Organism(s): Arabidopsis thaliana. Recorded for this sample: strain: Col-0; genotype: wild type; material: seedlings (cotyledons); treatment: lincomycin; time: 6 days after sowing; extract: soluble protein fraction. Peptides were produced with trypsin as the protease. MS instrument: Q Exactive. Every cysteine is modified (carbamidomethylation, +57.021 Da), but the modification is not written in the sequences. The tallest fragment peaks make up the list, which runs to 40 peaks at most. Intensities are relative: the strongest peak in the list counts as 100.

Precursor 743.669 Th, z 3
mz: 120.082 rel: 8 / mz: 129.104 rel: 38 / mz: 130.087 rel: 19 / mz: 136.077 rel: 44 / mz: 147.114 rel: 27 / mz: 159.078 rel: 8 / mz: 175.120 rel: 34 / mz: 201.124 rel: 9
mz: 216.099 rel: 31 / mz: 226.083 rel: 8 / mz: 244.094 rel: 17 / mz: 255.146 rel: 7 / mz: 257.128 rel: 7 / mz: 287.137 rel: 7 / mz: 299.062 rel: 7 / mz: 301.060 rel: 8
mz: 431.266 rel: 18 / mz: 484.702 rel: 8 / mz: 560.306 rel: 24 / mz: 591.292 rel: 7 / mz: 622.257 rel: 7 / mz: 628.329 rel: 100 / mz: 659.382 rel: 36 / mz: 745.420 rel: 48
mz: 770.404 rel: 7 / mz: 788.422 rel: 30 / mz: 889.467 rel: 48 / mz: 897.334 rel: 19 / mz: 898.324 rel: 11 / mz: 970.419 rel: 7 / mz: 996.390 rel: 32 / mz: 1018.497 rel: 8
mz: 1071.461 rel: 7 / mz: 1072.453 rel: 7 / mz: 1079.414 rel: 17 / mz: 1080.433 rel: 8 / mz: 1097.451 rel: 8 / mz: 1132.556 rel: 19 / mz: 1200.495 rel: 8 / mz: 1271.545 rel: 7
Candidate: ASYYHCDVTNETEVENAVK (99%)
Formula: C94H141N25O36S
Calculated mass: 2227.9692 Da
Share of listed intensity explained: 62%
Bond coverage: 12 of 18
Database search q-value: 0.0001
Residues whose order the peaks leave open: A1-S2, Y3-H5, C6-D7, N16-V18
Peaks accounted for: 129.104 y1-H2O, 130.087 y1-NH3, 136.077 Imm-Y, 147.114 y1, 159.078 b2, 201.124 internal VT, 216.099 internal TN, 226.083 internal NE-H2O, 244.094 internal NE, 431.266 y4, 560.306 y5, 622.257 b5, 659.382 y6, 770.404 y7-H2O, 788.422 y7, 889.467 y8, 897.334 b7, 996.390 b8, 1018.497 y9, 1079.414 b9-H2O, 1097.451 b9, 1132.556 y10